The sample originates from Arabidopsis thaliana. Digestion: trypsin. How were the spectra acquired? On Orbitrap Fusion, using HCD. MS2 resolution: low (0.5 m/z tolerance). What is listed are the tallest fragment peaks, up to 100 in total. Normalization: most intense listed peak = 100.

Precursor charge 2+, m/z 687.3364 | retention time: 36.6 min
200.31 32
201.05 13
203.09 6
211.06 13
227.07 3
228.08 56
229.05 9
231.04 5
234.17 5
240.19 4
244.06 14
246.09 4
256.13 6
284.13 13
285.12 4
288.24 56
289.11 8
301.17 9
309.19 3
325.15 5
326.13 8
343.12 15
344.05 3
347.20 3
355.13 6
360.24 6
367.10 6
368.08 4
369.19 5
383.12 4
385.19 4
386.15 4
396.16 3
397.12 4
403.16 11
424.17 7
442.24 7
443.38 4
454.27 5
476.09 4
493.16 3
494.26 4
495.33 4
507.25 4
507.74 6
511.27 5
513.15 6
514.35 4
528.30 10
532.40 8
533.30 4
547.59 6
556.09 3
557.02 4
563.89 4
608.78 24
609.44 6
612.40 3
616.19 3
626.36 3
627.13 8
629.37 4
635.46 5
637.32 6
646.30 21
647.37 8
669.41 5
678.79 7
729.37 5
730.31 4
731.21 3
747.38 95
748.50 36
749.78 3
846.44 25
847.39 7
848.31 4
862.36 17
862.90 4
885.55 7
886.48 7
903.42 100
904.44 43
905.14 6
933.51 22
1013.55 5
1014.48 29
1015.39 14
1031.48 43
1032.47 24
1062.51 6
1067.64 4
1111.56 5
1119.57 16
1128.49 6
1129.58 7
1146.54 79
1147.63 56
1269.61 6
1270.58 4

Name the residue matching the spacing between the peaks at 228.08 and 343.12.
The spacing comes out at 115.04. That corresponds to aspartate (D), residue mass 115.03.

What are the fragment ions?
y8 903.42
y6 747.38
y10 1146.54
b2 228.08
y2 288.24
y10 iso1 1147.63
y8 iso1 904.44
y9 1031.48
y6 iso1 748.50
a2 200.31
y9-NH3 1014.48
y7 846.44
y9 iso1 1032.47
y5 646.30
b3 343.12
y9-NH3 iso1 1015.39
b2-NH3 211.06
y3 403.16
b5 528.30
b3-NH3 326.13
y5 iso1 647.37
y4 532.40
y10-NH3 1129.58
y7 iso1 847.39
y10-H2O 1128.49
b3-H2O 325.15
b4-NH3 454.27
y9-H2O 1013.55
y6-H2O 729.37
b5-NH3 511.27
y3-H2O 385.19

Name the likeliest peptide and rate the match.
NLDQGVTNEDIR (prob. 0.99)

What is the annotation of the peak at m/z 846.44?
The signal at m/z 846.44 corresponds to y7, namely the last 7 residues (VTNEDIR), charge 1+.